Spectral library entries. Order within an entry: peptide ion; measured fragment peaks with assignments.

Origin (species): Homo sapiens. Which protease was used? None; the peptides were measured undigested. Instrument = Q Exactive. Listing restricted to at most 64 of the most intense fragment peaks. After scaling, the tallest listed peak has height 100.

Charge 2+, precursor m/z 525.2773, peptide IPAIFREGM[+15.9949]
120.079 2 Imm-F
132.102 6
141.102 7 int. PA-CO
157.134 1
166.053 2 y1
169.097 14 int. PA
183.149 5 a2
211.144 4 b2
229.155 4
231.170 1
254.161 1
282.181 8 b3
367.270 1
405.155 11
493.275 1 prec-CH4SO++
508.215 3 y4
563.293 1
591.289 6 y5-CH4SO
627.337 4
632.316 3
637.273 1 y5-H2O
650.326 4
655.287 27 y5
657.282 1
704.374 8 y6-CH4SO
714.283 1
724.370 1
731.382 1
749.393 4
750.374 3
758.395 1
766.452 3
768.370 36 y6
771.414 2
775.410 14 y7-CH4SO
783.305 4
795.446 1
801.314 6
821.396 3 y7-H2O
823.435 3
839.407 50 y7
872.463 24 y8-CH4SO
881.473 1
918.435 6
936.462 100 y8
1030.556 3
Match probability: 0.99

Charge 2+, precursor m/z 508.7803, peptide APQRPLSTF
120.077 21
141.102 14 a2
161.092 3 int. ST-CO
166.086 37 y1
169.097 7 b2
171.076 1 int. ST-H2O
183.149 4 int. PL-CO
189.087 7 int. ST
211.144 4 int. PL
221.129 2
226.119 3 int. PQ
249.123 5 y2-H2O
267.134 25 y2
282.685 2
285.168 1 int. QR
298.176 2 int. PLS
318.145 5
332.201 2 b6++
336.157 3 y3-H2O
354.166 2 y3
382.219 4 int. PQR
399.727 2
446.737 1
453.257 16 b4
564.300 8 y5
582.336 1
592.358 13 int. PQRPL
623.327 1
635.398 18 a6
641.335 4
647.371 1
661.375 11
663.393 23 b6
665.372 3
679.388 18 int. PQRPLS
683.382 4
701.381 1
702.389 2 y6-H2O
720.405 22 y6
722.429 10 a7
732.415 28 b7-H2O
735.421 2
744.414 6
750.426 39 b7
752.439 4
762.423 24
780.438 26
805.453 6
807.450 8
812.441 7
815.455 3
821.469 1
823.481 20 a8
830.452 6 y7-H2O
831.436 11 y7-NH3
833.463 22 b8-H2O
848.464 60 y7
851.475 36 b8
869.485 3
901.494 2
909.497 32
927.490 11
945.516 100 y8
980.526 5
Match probability: 0.99

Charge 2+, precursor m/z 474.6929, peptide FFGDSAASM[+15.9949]
120.078 56 Imm-F
132.102 5
149.027 2
154.051 2
159.076 2 int. SA
166.053 39 y1
166.085 4
171.076 8
183.150 2
189.087 9 y2-CH4SO
230.114 3 int. SAA
235.075 8 y2-H2O
244.136 2
253.085 38 y2
260.088 2 int. GDS
267.149 37 a2
288.136 2
293.166 2
295.143 6 b2
306.112 8 y3-H2O
313.115 4
320.125 6 int. FGD
321.161 2
324.123 7 y3
331.126 3 int. GDSA
352.167 2 b3
384.151 3
391.164 2
395.756 2
402.162 7
407.157 2 int. FGDS
415.165 2
445.779 2
460.184 2
464.183 2 y5-H2O
466.294 2
466.790 4
467.195 3 b4
471.183 2
478.191 2
485.263 3
486.200 2
509.211 2
531.220 2
536.219 2 b5-H2O
549.232 2
562.230 4
572.232 3
580.243 2
610.395 3
626.434 2
636.232 3 y7-H2O
685.382 2
688.391 2
713.381 6
756.421 4
783.303 2 y8-H2O
784.413 2
793.493 3
836.500 14
850.441 2
890.558 6
947.519 7
949.596 100
Match probability: 0.99

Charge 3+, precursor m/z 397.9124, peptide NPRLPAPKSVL
120.079 4
129.102 18
132.102 37 y1
136.075 4
141.102 5 int. PA-CO
159.112 5 int. SV-CO
167.579 4
169.097 4 int. PA
187.108 4 int. SV
201.181 4
226.155 30 int. PK
229.156 4
254.160 5 int. PR
260.155 7
270.168 5
281.161 12 b5-NH3++
289.674 14 b5++
293.107 9
301.129 5
313.189 5 int. PKS
325.193 6 b6++
332.202 4
343.198 5
368.204 27 b3
384.259 19
394.244 5 int. PAPK
412.255 14 int. PKSV
422.250 20
434.208 7
446.298 6 y4
453.293 9 a4
464.262 37 b4-NH3
467.238 5
469.742 22
481.287 90 b4
483.738 16
522.313 6
535.335 18 int. PRLPA
543.347 100 y5
550.308 55
553.811 4
590.340 4
596.351 17
614.389 7 y6
621.383 8 a6
632.351 9 b6-NH3
635.397 33
638.363 5
649.377 26 b6
663.392 55
709.434 7
723.449 4
746.425 4 b7
760.489 4
763.458 8
846.494 8
925.537 12
932.455 5
943.544 15 b9-H2O
945.562 6
958.459 37
976.467 26
1077.670 34 y10
1192.637 21
Match probability: 0.99